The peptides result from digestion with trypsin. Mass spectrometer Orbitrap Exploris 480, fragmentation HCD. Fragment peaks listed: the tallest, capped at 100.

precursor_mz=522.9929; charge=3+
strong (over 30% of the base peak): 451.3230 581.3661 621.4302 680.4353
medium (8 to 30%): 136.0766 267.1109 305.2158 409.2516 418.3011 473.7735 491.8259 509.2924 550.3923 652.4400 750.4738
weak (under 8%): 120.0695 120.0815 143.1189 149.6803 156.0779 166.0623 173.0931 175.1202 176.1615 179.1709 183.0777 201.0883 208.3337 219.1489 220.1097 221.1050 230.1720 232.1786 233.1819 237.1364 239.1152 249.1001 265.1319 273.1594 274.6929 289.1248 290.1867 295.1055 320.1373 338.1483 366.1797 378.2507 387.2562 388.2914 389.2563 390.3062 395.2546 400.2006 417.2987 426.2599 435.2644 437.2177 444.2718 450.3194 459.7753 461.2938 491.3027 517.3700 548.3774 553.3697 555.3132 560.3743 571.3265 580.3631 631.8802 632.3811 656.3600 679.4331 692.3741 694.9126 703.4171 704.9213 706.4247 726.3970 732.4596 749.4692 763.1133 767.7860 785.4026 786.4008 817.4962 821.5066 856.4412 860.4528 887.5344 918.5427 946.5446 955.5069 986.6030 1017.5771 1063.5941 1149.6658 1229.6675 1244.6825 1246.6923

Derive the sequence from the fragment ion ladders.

At charge 3+, a precursor m/z of 522.9929 gives a neutral mass of 1565.957 Da.

From the C-terminus, the y series, with water plus one proton (19.018) as its origin:
y1 451.3230: +432.3052 = K(+304.21)
y2 550.3923: +99.0693 = V
y3 621.4302: +71.0379 = A
y4 750.4738: +129.0436 = E
y5 887.5344: +137.0606 = H
y6 986.6030: +99.0686 = V
y7 1149.6658: +163.0628 = Y
Subtract the last y ion from the whole peptide (MH+): 417.30 = L/I with the terminal +304.21

b series, read from the N-terminus, beginning at a proton (1.007):
b1 418.3011: +417.2938 = L/I with the terminal +304.21
b2 581.3661: +163.0650 = Y
b3 680.4353: +99.0692 = V
b4 817.4962: +137.0609 = H
b5 946.5446: +129.0484 = E
b6 1017.5771: +71.0325 = A
Difference between MH+ less water and the last b ion: 531.38 = perhaps K(+304.21) + V (order unknown)

The peptide comes out as (+304.21)-LYVHEAVK(+304.21), calculated mass 1565.943 Da. The ladders do not distinguish L from I.

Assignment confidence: high, 99%
Ion assignments: 451.32 [y1]; 550.39 [y2]; 621.43 [y3]; 750.47 [y4]; 887.53 [y5]; 444.27 [y5++]; 986.60 [y6]; 1149.67 [y7]; 418.30 [b1]; 581.37 [b2]; 680.44 [b3]; 817.50 [b4]; 409.25 [b4++]; 946.54 [b5]; 473.77 [b5++]; 1017.58 [b6]; 509.29 [b6++]; 732.46 [y4-H2O]; 435.26 [y5-H2O++]; 390.31 [a1]; 553.37 [a2]; 652.44 [a3]; 918.54 [a5]; 173.09 [int. EA-CO]; 183.08 [int. EA-H2O]; 201.09 [int. EA]; 237.14 [int. VH]; 239.12 [int. HE-CO]; 249.10 [int. HE-H2O]; 267.11 [int. HE]; 320.14 [int. HEA-H2O]; 338.15 [int. HEA]; 366.18 [int. VHE]; 400.20 [int. YVH]; 437.22 [int. VHEA]; 136.08 [Imm-Y]; 305.22 [intact tag]